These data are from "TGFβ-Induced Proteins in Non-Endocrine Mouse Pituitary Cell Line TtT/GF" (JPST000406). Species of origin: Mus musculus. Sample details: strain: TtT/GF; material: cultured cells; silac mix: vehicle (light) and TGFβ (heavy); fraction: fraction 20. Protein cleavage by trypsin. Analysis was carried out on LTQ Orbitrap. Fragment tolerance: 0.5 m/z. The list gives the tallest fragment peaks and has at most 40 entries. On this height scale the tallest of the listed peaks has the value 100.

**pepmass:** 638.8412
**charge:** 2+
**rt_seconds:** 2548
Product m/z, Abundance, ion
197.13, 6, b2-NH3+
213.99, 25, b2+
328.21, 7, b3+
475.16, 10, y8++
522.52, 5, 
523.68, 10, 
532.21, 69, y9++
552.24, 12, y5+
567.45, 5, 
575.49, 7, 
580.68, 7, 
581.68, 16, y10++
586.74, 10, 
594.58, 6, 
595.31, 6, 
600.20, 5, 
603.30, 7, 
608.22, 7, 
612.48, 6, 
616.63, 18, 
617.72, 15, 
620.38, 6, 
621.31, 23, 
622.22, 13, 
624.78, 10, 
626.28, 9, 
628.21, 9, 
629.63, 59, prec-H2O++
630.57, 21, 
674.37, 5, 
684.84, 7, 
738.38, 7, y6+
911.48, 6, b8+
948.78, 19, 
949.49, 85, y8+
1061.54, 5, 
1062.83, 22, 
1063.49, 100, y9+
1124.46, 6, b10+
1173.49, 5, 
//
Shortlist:
  NVNPNWSVNVK(+6.02) | firm, 99%
Modified residues: a heavy SILAC label on K11 | Theoretical neutral mass: 1275.6667 Da | Error: +0.9 ppm | Intensity explained: 60% | Bonds covered: 7 of 10 | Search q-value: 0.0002 | Neutral mass: 1275.668 Da